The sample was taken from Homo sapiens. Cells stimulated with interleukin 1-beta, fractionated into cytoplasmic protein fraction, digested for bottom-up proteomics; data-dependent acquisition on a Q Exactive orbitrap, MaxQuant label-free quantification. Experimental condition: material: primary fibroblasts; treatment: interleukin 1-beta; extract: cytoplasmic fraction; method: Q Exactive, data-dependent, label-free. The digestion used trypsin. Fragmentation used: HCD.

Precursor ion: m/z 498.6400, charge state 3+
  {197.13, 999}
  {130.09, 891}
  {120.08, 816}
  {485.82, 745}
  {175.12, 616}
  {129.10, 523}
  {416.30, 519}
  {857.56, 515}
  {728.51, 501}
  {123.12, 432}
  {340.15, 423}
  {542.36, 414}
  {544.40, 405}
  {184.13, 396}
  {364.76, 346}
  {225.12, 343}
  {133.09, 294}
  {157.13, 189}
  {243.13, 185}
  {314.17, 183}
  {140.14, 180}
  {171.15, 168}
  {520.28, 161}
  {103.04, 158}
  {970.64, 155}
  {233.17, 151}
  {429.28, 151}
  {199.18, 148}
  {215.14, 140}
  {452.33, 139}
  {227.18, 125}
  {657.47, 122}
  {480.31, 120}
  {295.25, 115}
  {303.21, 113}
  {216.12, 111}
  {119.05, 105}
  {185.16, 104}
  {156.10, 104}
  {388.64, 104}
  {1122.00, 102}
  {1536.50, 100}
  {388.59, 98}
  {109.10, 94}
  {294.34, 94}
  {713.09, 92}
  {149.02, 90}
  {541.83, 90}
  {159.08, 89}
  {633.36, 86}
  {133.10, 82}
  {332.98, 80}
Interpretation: [Gln->pyro-Glu]-QLDALLEALKLKR, high
Chemical formula: C68H120N18O19
Monoisotopic mass: 1492.8977 Da
Mass error: +0.3 ppm
Cleavages seen: 11 of 12
Source protein: Laminin subunit beta-2 (LAMB2, P55268)
Residues the ladder does not order: Q1-L2
Annotation: y1 175.12; a2 197.13; internal LL-28 199.18; internal LE-28 215.14; b2 225.12; internal LL 227.18; internal LE 243.13; y2 303.21; internal LEA 314.17; b3 340.15; y6^2 364.76; y3 416.30; y7^2 429.28; y8^2 485.82; y9^2 542.36; y4 544.40; y5 657.47; y6 728.51; y7 857.56; y8 970.64